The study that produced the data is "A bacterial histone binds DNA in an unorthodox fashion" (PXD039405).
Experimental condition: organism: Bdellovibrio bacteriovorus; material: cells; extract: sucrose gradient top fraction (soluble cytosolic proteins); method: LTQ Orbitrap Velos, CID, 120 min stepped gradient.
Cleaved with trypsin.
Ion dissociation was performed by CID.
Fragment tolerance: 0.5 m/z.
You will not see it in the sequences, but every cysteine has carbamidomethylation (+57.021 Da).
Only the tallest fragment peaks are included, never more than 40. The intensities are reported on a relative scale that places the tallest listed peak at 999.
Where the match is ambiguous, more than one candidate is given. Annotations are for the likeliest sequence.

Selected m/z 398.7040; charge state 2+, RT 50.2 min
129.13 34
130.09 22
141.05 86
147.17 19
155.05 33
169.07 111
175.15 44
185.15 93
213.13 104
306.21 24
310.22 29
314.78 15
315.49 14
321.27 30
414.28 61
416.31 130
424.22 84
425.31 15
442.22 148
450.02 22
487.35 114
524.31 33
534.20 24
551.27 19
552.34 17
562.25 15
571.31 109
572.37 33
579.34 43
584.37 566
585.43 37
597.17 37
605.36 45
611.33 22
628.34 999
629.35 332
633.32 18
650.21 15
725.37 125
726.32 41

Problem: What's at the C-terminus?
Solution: Lysine (K)

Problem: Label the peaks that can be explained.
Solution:
  147.17 y1
  310.22 y2
  424.22 y3
  571.31 y4
  628.34 y5
  725.37 y6
  169.07 b2
  487.35 b5
  129.13 y1-H2O
  611.33 y5-NH3
  633.32 b6-NH3
  141.05 a2
  425.31 y3 isotope
  572.37 y4 isotope
  629.35 y5 isotope
  726.32 y6 isotope

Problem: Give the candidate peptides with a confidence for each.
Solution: {"APGFNYK": "99%"}

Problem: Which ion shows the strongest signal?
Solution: At m/z 628.34: y5, corresponding to the last 5 residues (GFNYK), charge 1+.

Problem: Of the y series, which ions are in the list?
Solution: y1, y2, y3, y4, y5 and y6.

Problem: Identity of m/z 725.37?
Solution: Identity of m/z 725.37: y6 - the last 6 residues (PGFNYK), charge 1+.